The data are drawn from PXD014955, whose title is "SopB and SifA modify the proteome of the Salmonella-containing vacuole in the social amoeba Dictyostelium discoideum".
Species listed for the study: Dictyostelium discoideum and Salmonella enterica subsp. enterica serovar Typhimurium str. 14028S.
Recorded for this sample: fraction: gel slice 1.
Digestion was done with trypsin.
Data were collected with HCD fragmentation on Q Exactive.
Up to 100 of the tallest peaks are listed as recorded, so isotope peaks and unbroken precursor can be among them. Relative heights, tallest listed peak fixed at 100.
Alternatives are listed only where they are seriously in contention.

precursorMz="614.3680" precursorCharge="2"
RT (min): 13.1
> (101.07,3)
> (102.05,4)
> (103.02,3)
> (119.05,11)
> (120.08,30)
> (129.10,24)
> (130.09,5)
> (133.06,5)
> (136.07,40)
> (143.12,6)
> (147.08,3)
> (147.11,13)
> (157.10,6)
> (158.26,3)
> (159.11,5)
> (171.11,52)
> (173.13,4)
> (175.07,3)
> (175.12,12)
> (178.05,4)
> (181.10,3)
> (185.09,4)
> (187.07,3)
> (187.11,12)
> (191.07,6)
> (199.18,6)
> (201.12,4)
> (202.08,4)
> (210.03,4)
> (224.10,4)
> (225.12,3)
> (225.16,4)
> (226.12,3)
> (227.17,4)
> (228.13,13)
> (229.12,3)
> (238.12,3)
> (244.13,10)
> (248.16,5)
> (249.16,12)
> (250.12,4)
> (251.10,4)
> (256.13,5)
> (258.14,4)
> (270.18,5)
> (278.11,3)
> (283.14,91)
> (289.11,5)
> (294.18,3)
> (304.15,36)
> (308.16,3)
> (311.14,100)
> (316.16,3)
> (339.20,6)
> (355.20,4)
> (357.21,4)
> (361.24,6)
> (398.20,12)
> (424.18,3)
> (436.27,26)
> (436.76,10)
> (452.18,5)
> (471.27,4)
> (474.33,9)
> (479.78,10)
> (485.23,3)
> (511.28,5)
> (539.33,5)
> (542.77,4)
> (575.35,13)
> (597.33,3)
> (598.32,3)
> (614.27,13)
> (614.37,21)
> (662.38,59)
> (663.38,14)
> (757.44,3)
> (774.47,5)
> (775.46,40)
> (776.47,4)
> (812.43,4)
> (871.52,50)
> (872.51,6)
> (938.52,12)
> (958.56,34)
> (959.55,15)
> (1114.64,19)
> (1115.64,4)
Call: IGVSPSNVILTK
Confidence: 99%
Chemical formula: C55H98N14O17; Calculated monoisotopic mass: 1226.7234 Da; Precursor error: -1.6 ppm; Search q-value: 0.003; Source protein: Large ribosomal subunit protein uL24 (rpl26, Q54QM8); Specificity: one end was not made by the enzyme; Residues whose order the peaks leave open: S6-V8
Ion assignments: 171.11 [b_2] | 871.52 [y_8] | 958.56 [y_9] | 436.27 [y_8(2+)] | 129.10 [y_1-18] | 1114.64 [y_11] | 147.11 [y_1] | 398.20 [internal-PSNV] | 479.78 [y_9(2+)] | 244.13 [internal-GVS] | 436.76 [y_8(2+) 13C] | 474.33 [y_4] | 361.24 [y_3] | 339.20 [b_4-18] | 143.12 [a_2] | 511.28 [internal-PSNVI] | 774.47 [y_7] | 248.16 [y_2] | 270.18 [b_3] | 130.09 [y_1-17] | 471.27 [y_9-17(2+)] | 357.21 [b_4] | 1115.64 [y_11 13C] | 226.12 [internal-GVS-18] | 757.44 [y_7-17]